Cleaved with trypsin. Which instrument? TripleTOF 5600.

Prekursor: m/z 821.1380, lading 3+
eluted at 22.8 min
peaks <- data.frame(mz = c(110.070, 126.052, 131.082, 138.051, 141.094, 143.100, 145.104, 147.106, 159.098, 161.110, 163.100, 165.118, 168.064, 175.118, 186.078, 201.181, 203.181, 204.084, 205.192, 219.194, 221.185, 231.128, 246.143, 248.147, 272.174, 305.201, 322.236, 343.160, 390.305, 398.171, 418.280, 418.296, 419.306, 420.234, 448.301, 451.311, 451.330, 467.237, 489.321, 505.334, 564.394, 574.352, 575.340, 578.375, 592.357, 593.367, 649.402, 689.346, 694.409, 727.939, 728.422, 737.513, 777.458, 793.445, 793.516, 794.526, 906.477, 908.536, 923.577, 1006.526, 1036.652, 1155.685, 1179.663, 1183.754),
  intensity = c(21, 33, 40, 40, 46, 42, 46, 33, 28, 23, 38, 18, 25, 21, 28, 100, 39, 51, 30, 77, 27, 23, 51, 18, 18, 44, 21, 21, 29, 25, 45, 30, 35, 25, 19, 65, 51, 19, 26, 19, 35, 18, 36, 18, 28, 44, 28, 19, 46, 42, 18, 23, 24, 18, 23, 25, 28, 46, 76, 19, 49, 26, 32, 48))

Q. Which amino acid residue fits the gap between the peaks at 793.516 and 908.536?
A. The two peaks differ by 115.020; this matches asparagine (N) with deamidation, residue mass 115.027.

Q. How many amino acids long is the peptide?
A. Length: 14 residues.

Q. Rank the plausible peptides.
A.
  [iTRAQ8plex]-K[iTRAQ8plex]GELFVGDVN[Deamidated]TQLK[iTRAQ8plex] (prob. 90%)
  [iTRAQ8plex]-K[iTRAQ8plex]GELFVGDVNTQ[Deamidated]LK[iTRAQ8plex] (prob. 5%)
Localization is not certain.

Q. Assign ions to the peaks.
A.
y1: 451.311
y2: 564.394
y4: 793.516
y5: 908.536
y8: 1179.663
b1: 737.513
b2: 794.526
b3: 923.577
b4: 1036.652
b8(2+): 727.939
b9(2+): 777.458

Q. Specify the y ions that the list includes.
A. y1, y2, y4, y5 and y8.

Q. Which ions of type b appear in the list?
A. b1, b2, b3, b4, b8 and b9.

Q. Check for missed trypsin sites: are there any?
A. 1, located after K1.

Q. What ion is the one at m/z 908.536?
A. Peak at m/z 908.536, assigned y5: the last 5 residues (NTQLK), charge 1+.